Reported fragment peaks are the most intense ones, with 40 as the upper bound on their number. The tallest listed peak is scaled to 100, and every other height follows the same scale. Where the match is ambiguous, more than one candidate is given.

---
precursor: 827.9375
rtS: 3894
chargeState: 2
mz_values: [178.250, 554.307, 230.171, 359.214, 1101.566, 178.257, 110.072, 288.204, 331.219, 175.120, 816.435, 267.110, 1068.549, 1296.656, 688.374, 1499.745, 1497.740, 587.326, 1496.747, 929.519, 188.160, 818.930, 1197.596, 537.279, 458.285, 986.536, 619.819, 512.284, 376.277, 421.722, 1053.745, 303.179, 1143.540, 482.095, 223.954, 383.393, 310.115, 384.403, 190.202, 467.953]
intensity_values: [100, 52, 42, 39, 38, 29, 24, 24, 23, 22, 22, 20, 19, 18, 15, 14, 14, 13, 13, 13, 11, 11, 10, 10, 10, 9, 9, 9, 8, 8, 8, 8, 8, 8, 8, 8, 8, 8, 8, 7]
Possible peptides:
1. (tmt)-EVETQLGDHELR, 0.99
Modified residues: a TMT 6/10/11-plex tag on the N-terminus | Theoretical neutral mass: 1653.8525 Da | Mass error: +4.8 ppm | Intensity explained: 62% | Bonds covered: 11 of 11 | Species: Desulfitobacterium hafniense | Order taken from the database: none
Assignments:
  175.120 y1
  288.204 y2
  554.307 y4
  1068.549 y9
  1197.596 y10
  1296.656 y11
  359.214 b1
  458.285 b2
  587.326 b3
  688.374 b4
  816.435 b5
  929.519 b6
  986.536 b7
  1101.566 b8
  619.819 b9++
  537.279 y4-NH3
  331.219 a1
  818.930 p-H2O++
  267.110 HE internal
  310.115 GDH internal
  110.072 H immonium
  230.171 intact tag

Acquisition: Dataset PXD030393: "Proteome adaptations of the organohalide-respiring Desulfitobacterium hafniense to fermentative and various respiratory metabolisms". Origin (species): Desulfitobacterium hafniense DCB-2. Sample conditions: strain: DCB-2; material: cells; extract: OFF-Gel peptide fraction; fraction: 01. Protease: trypsin. Fragment spectra were generated by HCD and measured on Orbitrap Fusion Lumos.